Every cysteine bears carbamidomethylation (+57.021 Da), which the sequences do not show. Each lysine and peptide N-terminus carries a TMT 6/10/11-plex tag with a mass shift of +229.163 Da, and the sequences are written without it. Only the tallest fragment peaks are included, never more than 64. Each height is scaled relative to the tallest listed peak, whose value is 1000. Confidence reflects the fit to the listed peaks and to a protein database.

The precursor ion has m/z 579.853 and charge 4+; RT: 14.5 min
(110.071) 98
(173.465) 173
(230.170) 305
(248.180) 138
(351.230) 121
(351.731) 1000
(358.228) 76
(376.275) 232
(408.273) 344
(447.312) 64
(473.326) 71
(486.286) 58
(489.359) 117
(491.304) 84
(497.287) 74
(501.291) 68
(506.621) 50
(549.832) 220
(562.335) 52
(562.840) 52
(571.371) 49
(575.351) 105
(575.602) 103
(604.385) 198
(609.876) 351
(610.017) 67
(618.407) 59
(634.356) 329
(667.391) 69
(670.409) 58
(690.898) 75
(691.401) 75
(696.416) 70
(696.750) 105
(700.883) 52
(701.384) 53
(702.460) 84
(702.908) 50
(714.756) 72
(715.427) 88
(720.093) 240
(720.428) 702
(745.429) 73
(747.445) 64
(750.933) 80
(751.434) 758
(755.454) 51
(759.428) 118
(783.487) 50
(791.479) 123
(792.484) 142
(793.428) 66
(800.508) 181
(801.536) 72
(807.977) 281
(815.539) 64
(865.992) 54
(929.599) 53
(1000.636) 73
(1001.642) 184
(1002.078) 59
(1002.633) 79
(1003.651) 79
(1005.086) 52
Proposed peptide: KDIPADNKEELK
Reliability: almost certain
Modifications: only the fixed ones
Formula: C92[13C]16H182N20[15N]4O30
Theoretical neutral mass: 2315.3872 Da
Share of listed intensity explained: 47%
Cleavages seen: 9 of 11
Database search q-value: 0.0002
Neutral mass: 2315.383 Da
Order taken from the database: K1-D2, N7-K8
Fragment matches: 230.17 cleaved tag, 351.73 b2++, 376.28 y1+, 408.27 b3++, 489.36 y2+, 501.29 y9+++, 549.83 b6++, 575.35 precursor-H2O++++, 575.60 precursor-NH3++++, 609.88 y6++, 610.02 b10+++, 618.41 y3+, 667.39 y7++, 702.46 b2+, 702.91 y8++, 747.45 y4+, 751.43 y9++, 807.98 y10++, 815.54 b3+

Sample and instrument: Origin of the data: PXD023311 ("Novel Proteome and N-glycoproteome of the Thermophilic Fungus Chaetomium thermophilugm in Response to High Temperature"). The sample under study is from Thermochaetoides thermophila. The sample: strain: CGMCC 3.17990; material: mycelium; medium: CCM medium; time: 3 days growth; temperature: 30, 50 and 55 °C mixed in one TMT set; fraction: 15. Proteins were digested with trypsin. Acquired on Q Exactive Plus with HCD.